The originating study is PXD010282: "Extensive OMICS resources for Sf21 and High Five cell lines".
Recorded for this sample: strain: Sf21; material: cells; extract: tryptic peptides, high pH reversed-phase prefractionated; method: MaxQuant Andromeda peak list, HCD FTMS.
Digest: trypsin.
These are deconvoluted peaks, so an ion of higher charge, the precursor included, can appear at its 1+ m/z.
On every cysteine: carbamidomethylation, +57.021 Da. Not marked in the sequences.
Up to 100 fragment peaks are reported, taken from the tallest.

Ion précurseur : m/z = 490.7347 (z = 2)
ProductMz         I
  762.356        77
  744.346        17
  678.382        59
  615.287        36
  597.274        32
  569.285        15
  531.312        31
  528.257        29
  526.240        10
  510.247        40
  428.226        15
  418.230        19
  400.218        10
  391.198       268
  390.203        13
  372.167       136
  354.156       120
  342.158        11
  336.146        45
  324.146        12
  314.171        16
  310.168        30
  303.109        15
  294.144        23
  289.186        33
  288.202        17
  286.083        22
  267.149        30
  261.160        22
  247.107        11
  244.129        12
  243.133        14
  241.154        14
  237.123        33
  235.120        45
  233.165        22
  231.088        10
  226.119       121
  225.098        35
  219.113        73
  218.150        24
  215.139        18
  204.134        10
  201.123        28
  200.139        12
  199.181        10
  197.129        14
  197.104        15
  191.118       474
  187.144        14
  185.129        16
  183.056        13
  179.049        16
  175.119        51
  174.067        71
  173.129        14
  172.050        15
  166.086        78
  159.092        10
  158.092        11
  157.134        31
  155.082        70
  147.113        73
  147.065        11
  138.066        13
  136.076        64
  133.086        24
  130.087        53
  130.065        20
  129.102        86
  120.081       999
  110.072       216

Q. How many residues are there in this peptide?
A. Length: 9 residues.

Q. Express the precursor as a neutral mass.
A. Take the m/z, subtract 1.00728, multiply what remains by 2, and you get 979.455 Da.

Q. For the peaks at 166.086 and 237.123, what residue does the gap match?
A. Between the peaks lies a gap of 71.037, matching alanine (A), for which the residue mass is 71.037.

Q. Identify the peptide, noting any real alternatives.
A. AFFSHPGAF, probability 99%

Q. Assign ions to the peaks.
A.
* 110.072 = immonium H
* 120.081 = immonium F
* 155.082 = int PG
* 166.086 = y1
* 191.118 = a2
* 197.104 = int SH-CO
* 219.113 = b2
* 225.098 = int SH
* 226.119 = int PGA
* 235.120 = int HP
* 237.123 = y2
* 294.144 = y3
* 354.156 = int FSH-H2O
* 372.167 = int FSH
* 391.198 = y4
* 528.257 = y5
* 597.274 = y6-H2O
* 615.287 = y6
* 744.346 = b7
* 762.356 = y7

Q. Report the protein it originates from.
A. Acyl-coenzyme A oxidase (LOC118266912, A0A9R0D114, Spodoptera frugiperda), residues 667 to 675 (other genes whose proteins hold it: 1).

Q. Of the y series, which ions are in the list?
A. y1, y2, y3, y4, y5, y6 and y7.